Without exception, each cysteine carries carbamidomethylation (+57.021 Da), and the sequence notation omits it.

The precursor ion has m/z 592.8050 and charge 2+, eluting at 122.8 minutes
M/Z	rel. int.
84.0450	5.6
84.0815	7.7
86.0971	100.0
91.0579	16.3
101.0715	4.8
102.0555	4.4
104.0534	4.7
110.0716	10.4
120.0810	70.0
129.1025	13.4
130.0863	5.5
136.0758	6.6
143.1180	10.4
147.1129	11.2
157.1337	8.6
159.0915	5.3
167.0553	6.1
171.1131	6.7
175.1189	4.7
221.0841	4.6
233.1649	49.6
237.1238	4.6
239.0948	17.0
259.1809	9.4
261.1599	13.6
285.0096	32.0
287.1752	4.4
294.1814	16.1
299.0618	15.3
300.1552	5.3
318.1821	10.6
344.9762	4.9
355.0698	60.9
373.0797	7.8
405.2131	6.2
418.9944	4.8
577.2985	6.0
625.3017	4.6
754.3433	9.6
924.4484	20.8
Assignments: 147.1129 [y1] | 294.1814 [y2] | 625.3017 [y5] | 754.3433 [y6] | 924.4484 [y8] | 261.1599 [b2] | 318.1821 [b3] | 129.1025 [y1-H2O] | 130.0863 [y1-NH3] | 405.2131 [y3-H2O] | 233.1649 [a2] | 143.1180 [internal-GI-CO] | 171.1131 [internal-GI] | 300.1552 [internal-GIE] | 84.0450 [imm E-H2O] | 84.0815 [imm K-NH3] | 86.0971 [imm L/I] | 102.0555 [imm E] | 104.0534 [imm M] | 120.0810 [imm F]
Candidates, best first:
#1 LFGIEMAEFK (prob. 0.99)
Modifications: none | Formula: C56H85N11O15S | Monoisotopic mass: 1183.5947 Da | Mass error: +0.6 ppm | Protein: Ribosome assembly factor mrt4 (mrto4, A0A8C4E3J1) | Taxon: Dicentrarchus labrax | Observed mass: 1183.595 Da | Order not fixed by the main ion series: L1-F2, M6-E8

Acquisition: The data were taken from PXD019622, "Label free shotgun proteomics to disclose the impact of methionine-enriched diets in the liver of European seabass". The sample was taken from Dicentrarchus labrax. Recorded for this sample: material: liver; time: 85 days of feeding. Protein digestion was performed with trypsin. MS used: Q Exactive.